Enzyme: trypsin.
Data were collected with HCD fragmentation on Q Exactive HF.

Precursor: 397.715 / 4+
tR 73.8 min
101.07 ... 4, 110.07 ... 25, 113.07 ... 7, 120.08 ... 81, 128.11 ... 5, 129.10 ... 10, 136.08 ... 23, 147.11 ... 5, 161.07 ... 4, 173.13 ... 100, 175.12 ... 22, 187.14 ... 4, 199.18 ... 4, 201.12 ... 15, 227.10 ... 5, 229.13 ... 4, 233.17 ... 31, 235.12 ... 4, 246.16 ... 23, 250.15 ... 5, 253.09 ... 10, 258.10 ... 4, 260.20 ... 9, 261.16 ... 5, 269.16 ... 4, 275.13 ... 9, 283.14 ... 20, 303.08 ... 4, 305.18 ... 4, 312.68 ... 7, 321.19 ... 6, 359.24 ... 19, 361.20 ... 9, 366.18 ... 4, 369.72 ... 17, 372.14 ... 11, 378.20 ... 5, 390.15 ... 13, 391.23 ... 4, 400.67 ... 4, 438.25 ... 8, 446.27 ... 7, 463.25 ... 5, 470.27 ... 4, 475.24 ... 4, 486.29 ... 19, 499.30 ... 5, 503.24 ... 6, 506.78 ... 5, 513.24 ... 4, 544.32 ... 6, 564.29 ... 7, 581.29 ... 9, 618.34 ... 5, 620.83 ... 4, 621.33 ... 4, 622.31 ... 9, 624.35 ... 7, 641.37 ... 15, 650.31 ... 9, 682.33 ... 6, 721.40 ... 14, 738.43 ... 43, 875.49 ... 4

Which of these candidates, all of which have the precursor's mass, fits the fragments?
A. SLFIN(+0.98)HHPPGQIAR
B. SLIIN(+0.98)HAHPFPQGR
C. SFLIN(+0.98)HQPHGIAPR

Option: A; peptide: SLFIN(+0.98)HHPPGQIAR. Matched ions (b and y): 15 for A, 5 for B and 6 for C.

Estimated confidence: very strong
Marked peaks:
175.12 y1
246.16 y2
359.24 y3
544.32 y5
641.37 y6
321.19 y6^2+
738.43 y7
369.72 y7^2+
875.49 y8
438.25 y8^2+
506.78 y9^2+
564.29 y10^2+
620.83 y11^2+
463.25 y12^3+
201.12 b2
229.13 y2-NH3
470.27 y4-NH3
624.35 y6-NH3
312.68 y6-NH3^2+
721.40 y7-NH3
361.20 y7-NH3^2+
173.13 a2
233.17 int LF-CO
235.12 int HP
253.09 int N(+0.98)H
261.16 int LF
275.13 int HH
366.18 int IN(+0.98)H
390.15 int N(+0.98)HH
503.24 int IN(+0.98)HH
513.24 int FIN(+0.98)H
101.07 imm(Q)
110.07 imm(H)
120.08 imm(F)
621.33 y11^2+ 13C